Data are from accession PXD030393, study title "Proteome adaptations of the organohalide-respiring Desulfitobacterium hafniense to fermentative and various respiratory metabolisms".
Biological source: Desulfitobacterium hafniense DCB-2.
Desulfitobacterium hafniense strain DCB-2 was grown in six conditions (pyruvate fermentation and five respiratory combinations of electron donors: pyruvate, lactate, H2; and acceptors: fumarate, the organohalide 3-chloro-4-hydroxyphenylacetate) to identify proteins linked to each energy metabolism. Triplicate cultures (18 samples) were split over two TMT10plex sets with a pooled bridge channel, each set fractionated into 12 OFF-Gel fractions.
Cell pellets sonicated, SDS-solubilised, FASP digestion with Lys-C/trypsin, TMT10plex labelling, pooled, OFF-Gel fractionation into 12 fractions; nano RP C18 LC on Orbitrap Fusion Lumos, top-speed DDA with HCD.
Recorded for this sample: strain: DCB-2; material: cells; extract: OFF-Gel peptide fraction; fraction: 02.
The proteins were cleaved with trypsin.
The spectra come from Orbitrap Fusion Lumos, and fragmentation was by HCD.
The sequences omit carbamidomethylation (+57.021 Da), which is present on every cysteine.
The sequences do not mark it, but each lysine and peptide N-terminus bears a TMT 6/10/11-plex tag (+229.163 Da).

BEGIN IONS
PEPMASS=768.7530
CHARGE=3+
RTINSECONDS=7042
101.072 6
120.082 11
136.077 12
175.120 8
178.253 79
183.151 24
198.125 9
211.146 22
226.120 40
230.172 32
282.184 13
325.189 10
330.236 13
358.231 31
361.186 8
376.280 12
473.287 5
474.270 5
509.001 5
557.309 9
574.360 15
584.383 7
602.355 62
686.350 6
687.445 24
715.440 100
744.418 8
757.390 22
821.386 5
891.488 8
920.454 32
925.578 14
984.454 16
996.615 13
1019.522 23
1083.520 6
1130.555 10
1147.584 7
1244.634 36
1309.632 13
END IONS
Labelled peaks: [(101.07, "Q immonium"), (120.08, "F immonium"), (136.08, "Y immonium"), (175.12, "y_1"), (230.17, "whole tag"), (282.18, "int(PLA)"), (325.19, "int(PQV)"), (330.24, "a_2"), (358.23, "b_2"), (361.19, "y_3"), (474.27, "y_4"), (557.31, "y_5-64"), (574.36, "a_4"), (602.36, "b_4"), (686.35, "y_6-64"), (687.45, "a_5"), (715.44, "b_5"), (757.39, "y_7-64"), (821.39, "y_7"), (920.45, "y_8-64"), (925.58, "b_7"), (984.45, "y_8"), (996.62, "b_8"), (1019.52, "y_9-64"), (1083.52, "y_9"), (1147.58, "y_10-64"), (1244.63, "y_11-64")]
Candidates, best first:
#1 GAPFLPLAPQVYAEM[Oxidation]LGER, probability 99%
Mods: oxidation on M15
Theoretical neutral mass: 2303.2187 Da
Mass error: +8.0 ppm
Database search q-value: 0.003
From protein: Phosphoenolpyruvate carboxykinase (ATP) (pckA, B8FZX0)
Location: 381-399
Precursor neutral mass: 2303.237 Da
Termini: one end was not made by the enzyme
Stretches of unproven order: G1-A2, P3-F4, P6-L7, P9-Q10, A13-M15, G17-E18